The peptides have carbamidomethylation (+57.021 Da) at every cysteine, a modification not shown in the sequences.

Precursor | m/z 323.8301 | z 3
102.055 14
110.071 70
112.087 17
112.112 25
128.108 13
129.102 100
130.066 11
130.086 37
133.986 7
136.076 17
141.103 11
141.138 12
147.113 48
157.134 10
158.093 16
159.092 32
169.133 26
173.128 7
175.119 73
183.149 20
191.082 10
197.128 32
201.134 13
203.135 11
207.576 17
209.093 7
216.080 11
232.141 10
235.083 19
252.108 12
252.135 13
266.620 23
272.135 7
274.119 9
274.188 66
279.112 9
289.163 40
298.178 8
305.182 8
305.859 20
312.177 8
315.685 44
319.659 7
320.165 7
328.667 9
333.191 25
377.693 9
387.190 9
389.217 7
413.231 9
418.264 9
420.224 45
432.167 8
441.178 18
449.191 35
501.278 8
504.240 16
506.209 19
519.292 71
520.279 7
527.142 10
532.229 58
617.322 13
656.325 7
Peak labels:
175.119 → y_1 +R
274.188 → y_2 +V
389.217 → y_3 +D
504.240 → y_4 +D
617.322 → y_5 +I
377.693 → y_6^2+ +H
252.135 → y_6^3+
158.093 → y_1-NH3
110.071 → imm(H)
112.087 → imm(R-NH3)
Match: TNHIDDVR
Conf.: confident
Not ruled out: none
Calculated monoisotopic mass: 968.4676 Da
Mass error: +0.9 ppm
Backbone bonds with an ion: 6 of 7
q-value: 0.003
Observed mass: 968.468 Da

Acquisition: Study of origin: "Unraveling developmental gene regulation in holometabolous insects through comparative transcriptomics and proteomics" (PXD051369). Sample from Bombyx mori. The sample: material: whole animal; time: egg, freshly laid (white); stage: egg. The digest was prepared with trypsin. Spectra were recorded on Orbitrap Exploris 480 using HCD fragmentation.